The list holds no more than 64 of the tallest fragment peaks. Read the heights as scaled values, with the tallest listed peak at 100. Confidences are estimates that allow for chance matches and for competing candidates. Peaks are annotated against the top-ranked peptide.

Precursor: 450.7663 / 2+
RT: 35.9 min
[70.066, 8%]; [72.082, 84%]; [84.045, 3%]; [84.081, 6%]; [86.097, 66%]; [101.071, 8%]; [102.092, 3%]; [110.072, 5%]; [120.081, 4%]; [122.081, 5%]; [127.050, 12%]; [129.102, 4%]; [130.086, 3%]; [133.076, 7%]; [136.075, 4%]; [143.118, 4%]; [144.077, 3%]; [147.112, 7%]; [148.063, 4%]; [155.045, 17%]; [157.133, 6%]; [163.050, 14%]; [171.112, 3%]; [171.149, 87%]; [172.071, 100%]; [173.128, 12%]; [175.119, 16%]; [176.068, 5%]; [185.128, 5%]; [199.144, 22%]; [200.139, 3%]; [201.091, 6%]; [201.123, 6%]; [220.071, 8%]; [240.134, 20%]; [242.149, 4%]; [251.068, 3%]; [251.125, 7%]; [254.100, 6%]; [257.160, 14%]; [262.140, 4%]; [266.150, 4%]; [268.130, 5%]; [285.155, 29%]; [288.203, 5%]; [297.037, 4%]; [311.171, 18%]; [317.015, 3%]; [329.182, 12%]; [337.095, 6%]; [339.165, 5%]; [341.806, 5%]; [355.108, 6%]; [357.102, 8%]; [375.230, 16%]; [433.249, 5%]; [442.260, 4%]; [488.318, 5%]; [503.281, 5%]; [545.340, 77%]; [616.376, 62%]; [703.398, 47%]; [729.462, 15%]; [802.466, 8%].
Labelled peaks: y1 +R = 175.119 | y3 +TV = 375.230 | y4 +L = 488.318 | y5 +G = 545.340 | y6 +A = 616.376 | y7 +L = 729.462 | b2 +GN = 172.071 | b3 +L = 285.155 | b2-NH3 = 155.045 | b3-NH3 = 268.130 | b4-NH3 = 339.165 | a2 = 144.077 | a3 = 257.160 | GL-CO internal = 143.118 | LA-CO internal = 157.133 | GL internal = 171.112 | TV-CO internal = 173.128 | LA internal = 185.128 | TV internal = 201.123 | LAG internal = 242.149 | Imm-V = 72.082 | Imm-L/I = 86.097
Leading candidate: GNLAGLTVR
Probability: 99%
PTMs: none
Chemical formula: C38H69N13O12
Precursor mass error: -0.9 ppm
Share of listed intensity explained: 58%
Backbone bonds with an ion: 6 of 8
Protein: Calsyntenin-1 (Clstn1, Q9EPL2)
Protein positions: 537-545
Precursor neutral mass: 899.518 Da

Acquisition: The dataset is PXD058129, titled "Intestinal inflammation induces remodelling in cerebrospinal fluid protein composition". Species of origin: Mus musculus. Sample details: material: cerebrospinal fluid; extract: ENRICH-iST bead enrichment. Cleavage enzyme: trypsin. The instrument was Q Exactive.